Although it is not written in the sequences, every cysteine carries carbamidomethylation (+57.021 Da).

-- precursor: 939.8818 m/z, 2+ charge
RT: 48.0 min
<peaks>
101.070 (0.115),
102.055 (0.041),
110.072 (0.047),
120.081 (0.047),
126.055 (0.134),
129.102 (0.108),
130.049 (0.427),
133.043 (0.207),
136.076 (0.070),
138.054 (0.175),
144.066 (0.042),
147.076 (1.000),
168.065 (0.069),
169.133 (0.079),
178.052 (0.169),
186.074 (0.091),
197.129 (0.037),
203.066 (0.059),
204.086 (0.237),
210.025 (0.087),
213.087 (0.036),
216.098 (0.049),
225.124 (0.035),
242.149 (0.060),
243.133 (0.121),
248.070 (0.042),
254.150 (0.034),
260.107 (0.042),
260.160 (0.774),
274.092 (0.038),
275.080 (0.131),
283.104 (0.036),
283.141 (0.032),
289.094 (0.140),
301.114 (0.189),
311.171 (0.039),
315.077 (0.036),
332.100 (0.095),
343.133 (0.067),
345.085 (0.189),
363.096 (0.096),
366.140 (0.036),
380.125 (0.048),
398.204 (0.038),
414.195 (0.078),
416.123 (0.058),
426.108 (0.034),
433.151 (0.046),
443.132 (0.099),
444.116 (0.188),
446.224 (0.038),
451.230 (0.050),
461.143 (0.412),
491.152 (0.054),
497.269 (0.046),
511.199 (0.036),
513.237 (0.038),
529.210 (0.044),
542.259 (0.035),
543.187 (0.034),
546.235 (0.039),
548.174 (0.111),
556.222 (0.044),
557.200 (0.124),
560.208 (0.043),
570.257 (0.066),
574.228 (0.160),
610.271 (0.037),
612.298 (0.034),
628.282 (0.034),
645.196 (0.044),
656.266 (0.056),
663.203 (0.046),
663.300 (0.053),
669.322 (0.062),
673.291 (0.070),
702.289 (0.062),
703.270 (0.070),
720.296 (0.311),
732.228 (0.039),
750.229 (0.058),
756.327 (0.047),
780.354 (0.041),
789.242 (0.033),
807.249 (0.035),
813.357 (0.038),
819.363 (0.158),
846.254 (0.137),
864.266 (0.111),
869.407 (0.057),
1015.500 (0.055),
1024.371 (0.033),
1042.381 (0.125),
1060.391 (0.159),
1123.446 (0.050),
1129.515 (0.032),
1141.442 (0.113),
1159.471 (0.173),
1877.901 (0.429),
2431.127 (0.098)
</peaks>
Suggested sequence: DSCQGDSGGPVVCNGELQ (secure)
PTMs: only the fixed ones | Explained intensity: 62% | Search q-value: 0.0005
Peak assignments:
y1 147.076
y2 260.160
y1-NH3 130.049
int. CQGD 461.143
y6 720.296
C(cam) immonium 133.043
b3-H2O 345.085
int. QGD 301.114
b12 1159.471
b11 1060.391
y7 819.363
int. CQ 289.094
b9-H2O 846.254
int. CN 275.080
b11-H2O 1042.381
y2-NH3 243.133
Q immonium 101.070
b12-H2O 1141.442
b5 548.174
b9 864.266
b3 363.096
int. CNG 332.100
int. PV-CO 169.133
int. NGEL 414.195
y6-NH3 703.270
y6-H2O 702.289
y2-H2O 242.149
b2 203.066
b7 750.229
y9 1015.500
b4 491.152
int. SCQG 433.151
b6 663.203
b6-H2O 645.196
int. SC 248.070
int. VC 260.107
E immonium 102.055
int. GGPV 311.171
b7-H2O 732.228
y4 446.224
int. PV 197.129
b8 807.249
y5-H2O 542.259
int. GPV 254.150
b8-H2O 789.242
y11 1129.515

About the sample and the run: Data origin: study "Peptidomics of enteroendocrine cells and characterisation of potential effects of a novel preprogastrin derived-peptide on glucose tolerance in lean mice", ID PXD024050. This sample is of Mus musculus origin. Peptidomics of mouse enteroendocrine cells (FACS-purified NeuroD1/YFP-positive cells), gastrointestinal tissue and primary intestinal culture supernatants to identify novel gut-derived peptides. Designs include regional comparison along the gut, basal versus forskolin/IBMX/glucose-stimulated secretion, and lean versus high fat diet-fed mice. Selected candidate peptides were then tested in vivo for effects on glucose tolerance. Digestion enzyme: none used. Mass spectrometer: Q Exactive.